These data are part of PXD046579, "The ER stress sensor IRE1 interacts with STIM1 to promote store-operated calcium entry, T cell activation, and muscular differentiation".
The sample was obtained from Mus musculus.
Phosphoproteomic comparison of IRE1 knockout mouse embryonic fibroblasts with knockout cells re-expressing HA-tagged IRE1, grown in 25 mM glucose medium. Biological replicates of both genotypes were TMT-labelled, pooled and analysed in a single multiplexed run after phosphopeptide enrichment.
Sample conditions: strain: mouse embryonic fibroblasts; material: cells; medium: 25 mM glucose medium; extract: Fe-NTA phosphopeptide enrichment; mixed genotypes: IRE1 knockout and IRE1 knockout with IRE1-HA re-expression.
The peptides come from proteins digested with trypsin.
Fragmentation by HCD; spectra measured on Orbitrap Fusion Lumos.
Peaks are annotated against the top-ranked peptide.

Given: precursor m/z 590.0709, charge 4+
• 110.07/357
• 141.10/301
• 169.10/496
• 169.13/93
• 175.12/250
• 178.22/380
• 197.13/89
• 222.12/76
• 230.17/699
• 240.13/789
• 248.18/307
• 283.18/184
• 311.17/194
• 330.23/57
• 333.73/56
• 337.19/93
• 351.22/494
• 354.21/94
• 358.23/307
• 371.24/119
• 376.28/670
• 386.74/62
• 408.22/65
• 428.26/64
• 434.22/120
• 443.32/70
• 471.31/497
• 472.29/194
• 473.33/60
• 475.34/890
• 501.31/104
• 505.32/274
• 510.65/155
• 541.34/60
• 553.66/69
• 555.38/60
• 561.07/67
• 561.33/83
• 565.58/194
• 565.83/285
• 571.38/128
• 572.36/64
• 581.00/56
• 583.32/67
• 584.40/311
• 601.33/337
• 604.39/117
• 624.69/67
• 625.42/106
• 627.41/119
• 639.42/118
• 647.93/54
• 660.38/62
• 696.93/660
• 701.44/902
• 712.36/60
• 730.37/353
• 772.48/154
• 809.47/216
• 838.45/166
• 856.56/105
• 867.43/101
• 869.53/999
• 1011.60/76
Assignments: 110.07 H immonium | 175.12 y1 | 230.17 whole tag | 330.23 a1 | 354.21 y3-NH3 | 358.23 b1 | 371.24 y3 | 434.22 y7 2+ | 443.32 a2 | 471.31 b2 | 472.29 y4 | 555.38 b6 2+ | 565.58 precursor-H3PO4 4+ | 565.83 precursor-H3PO4 4+ isotope | 583.32 y5-H2O | 584.40 b3 | 601.33 y5 | 639.42 b8-H3PO4 2+ | 696.93 b9-H3PO4 2+ | 712.36 y6-H2O | 730.37 y6 | 838.45 y13-H3PO4 2+ | 867.43 y7
Best match: (tmt)-QLLPAK(tmt)S(ph)VDHEETPVR (0.99)
Formula: C95[13C]8H172N25[15N]2O33P | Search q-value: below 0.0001 | Taxon: Mus musculus | Neutral mass: 2356.254 Da | Order not shown by the fragments: P4-K6, S7-D9, P14-V15